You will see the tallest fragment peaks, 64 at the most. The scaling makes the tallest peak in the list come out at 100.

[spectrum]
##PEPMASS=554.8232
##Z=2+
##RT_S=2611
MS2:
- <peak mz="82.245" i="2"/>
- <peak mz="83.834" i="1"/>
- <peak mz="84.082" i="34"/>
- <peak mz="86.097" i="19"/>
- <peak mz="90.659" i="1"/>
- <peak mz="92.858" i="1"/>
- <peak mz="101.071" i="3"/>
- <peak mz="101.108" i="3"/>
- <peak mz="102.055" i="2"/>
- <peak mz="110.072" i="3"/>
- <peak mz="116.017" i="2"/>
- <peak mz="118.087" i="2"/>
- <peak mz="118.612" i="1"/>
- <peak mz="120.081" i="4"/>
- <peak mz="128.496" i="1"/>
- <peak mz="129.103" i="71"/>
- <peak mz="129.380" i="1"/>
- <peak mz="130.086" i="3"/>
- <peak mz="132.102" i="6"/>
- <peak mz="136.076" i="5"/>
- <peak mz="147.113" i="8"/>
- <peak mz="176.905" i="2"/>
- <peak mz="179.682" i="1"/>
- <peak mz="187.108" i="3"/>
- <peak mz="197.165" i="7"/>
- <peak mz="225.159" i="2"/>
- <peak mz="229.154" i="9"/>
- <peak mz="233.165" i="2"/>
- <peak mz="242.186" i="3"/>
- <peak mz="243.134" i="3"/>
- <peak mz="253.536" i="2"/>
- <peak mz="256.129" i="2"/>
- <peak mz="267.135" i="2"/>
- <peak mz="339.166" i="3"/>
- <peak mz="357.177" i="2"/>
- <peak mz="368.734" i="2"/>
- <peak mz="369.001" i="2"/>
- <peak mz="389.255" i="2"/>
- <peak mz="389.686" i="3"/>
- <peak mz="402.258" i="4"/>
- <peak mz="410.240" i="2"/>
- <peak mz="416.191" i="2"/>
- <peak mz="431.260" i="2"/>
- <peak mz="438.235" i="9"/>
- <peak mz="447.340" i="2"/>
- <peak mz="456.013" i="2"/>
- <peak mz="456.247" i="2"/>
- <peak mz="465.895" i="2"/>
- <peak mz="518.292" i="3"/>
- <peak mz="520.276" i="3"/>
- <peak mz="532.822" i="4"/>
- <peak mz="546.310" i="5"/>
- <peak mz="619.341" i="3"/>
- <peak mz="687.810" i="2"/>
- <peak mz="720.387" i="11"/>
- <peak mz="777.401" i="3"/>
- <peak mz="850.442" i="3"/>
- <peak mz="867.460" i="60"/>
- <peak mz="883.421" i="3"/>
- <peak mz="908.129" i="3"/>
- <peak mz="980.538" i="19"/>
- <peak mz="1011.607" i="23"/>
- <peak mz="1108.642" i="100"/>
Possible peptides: {"KLFTTSGNLK": "99%"}
Elemental formula: C50H85N13O15; Precursor mass error: +2.7 ppm; Explained intensity: 70%; Bonds covered: 7 of 9; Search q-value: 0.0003; Organism: Homo sapiens; Order not fixed by the main ion series: G7-L9
Labelled peaks:
ion	m/z
imm K-NH3	84.082
imm L/I	86.097
a1+	101.108
imm F	120.081
y1-H2O+	129.103
y1-NH3+	130.086
y1+	147.113
b2-NH3+	225.159
b2+	242.186
b3+	389.255
y4+	431.260
y5+	518.292
precursor-NH3++	546.310
y6+	619.341
y7+	720.387
y8+	867.460
y9+	980.538
precursor+	1108.642

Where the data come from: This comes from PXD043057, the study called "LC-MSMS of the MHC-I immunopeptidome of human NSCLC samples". In terms of species, the sample is from Homo sapiens. Sample details: material: lung tumor tissue; clinical group: non-small cell lung carcinoma; extract: MHC class I immunoprecipitation (W6/32), eluted peptides. Was there a digestion step? No, the peptides were measured without protease treatment. MS/MS acquired on orbitrap.